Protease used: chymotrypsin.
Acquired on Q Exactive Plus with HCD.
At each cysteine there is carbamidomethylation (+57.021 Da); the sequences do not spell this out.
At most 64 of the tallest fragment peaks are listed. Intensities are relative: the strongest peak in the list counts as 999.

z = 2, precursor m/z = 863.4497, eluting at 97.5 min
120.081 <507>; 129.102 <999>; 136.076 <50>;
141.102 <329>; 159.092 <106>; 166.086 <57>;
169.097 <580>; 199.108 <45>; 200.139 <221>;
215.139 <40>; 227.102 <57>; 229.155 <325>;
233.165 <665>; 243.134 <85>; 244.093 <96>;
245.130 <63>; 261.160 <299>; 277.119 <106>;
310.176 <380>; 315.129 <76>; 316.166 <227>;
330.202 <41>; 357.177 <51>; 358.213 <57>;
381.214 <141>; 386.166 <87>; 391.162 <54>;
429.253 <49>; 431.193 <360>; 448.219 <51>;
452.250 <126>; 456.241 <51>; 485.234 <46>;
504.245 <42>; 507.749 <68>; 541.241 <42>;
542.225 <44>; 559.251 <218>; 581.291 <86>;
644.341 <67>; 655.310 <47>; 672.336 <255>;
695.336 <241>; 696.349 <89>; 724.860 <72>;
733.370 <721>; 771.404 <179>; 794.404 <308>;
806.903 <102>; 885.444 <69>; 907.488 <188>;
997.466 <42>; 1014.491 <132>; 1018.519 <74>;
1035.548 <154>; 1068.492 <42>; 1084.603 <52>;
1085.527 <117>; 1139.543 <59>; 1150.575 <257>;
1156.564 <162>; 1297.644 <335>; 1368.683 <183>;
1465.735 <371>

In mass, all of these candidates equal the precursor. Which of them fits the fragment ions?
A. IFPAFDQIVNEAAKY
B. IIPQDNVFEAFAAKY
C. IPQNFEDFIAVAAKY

IFPAFDQIVNEAAKY, labeled A. Matches among the b and y ions: 17 for A, 4 for B and 4 for C.

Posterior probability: 99%
Fragment assignments: 733.370 = y13++; 233.165 = a2; 169.097 = int PA; 120.081 = imm F; 310.176 = y2; 1465.735 = y13; 431.193 = int PAFD; 1297.644 = y11; 141.102 = int PA-CO; 794.404 = y7; 261.160 = b2; 1150.575 = y10; 672.336 = int PAFDQI; 695.336 = y6; 316.166 = int FPA; 200.139 = int AK; 559.251 = int PAFDQ; 907.488 = y8; 1368.683 = y12; 1035.548 = y9; 381.214 = y3; 452.250 = y4; 806.903 = y14++; 244.093 = int DQ; 386.166 = int NEAA; 581.291 = y5; 315.129 = int NEA; 1018.519 = y9-NH3; 724.860 = y13-NH3++; 245.130 = int FP; 358.213 = b3; 391.162 = int FDQ; 357.177 = int DQI; 136.076 = imm Y; 429.253 = b4; 504.245 = int FDQI